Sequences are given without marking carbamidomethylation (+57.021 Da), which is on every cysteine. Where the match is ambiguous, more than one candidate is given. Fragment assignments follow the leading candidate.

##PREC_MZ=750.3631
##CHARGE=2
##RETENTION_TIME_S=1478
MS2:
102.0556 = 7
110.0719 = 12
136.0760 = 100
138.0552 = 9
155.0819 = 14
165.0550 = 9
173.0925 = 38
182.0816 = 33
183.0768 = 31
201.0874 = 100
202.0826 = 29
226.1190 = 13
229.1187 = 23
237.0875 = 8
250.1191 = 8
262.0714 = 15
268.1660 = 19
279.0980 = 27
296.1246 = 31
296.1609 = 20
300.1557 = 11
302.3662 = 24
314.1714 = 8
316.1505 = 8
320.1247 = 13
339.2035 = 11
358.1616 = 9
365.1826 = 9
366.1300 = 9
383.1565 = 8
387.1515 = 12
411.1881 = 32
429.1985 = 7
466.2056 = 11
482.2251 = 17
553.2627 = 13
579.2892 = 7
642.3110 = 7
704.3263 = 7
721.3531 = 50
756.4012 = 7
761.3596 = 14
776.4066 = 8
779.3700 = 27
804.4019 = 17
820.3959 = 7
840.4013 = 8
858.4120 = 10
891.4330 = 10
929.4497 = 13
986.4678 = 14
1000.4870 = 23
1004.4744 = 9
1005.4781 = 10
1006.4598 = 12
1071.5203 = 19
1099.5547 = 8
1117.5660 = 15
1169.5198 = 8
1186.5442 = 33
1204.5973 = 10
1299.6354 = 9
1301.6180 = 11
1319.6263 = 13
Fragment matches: 201.0874 b2, 136.0760 Imm-Y, 721.3531 y6, 173.0925 a2, 182.0816 y1, 1186.5442 y11, 411.1881 b4-H2O, 296.1246 y2, 183.0768 b2-H2O, 202.0826 int SN, 279.0980 y2-NH3, 779.3700 b8, 1000.4870 y9, 229.1187 int ID, 296.1609 b3-H2O, 1071.5203 y10, 482.2251 b5-H2O, 1117.5660 b11, 986.4678 b10-H2O, 761.3596 b8-H2O, 226.1190 int PQ, 553.2627 b6-H2O, 929.4497 y8, 110.0719 Imm-H, 1301.6180 b13-NH3, 300.1557 int AID, 339.2035 int PQL, 1005.4781 b10 13C, 1204.5973 b12, 858.4120 y7, 1299.6354 y12, 1004.4744 b10, 366.1300 y3-NH3, 1169.5198 y11-NH3, 1099.5547 b11-H2O, 314.1714 b3, 840.4013 y7-H2O, 383.1565 y3, 429.1985 b4, 642.3110 b7, 102.0556 a1, 704.3263 y6-NH3
Hits:
#1 EAIDAAAHPQLSNY | confident, 99%
Chemical formula: C65H98N18O23; Precursor error: +4.3 ppm; Bonds covered: 11 of 13; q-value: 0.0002; Neutral mass: 1498.712 Da; Termini: one end was not made by the enzyme; Order not fixed by the main ion series: E1-A2, P9-Q10

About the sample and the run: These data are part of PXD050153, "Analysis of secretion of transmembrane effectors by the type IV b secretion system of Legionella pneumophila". organism=Legionella pneumophila. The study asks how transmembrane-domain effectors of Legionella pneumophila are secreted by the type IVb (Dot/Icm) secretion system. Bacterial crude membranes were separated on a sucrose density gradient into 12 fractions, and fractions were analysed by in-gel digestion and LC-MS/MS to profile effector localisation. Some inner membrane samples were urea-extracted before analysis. The proteins underwent trypsin digestion. Instrument and fragmentation method: Q Exactive, HCD.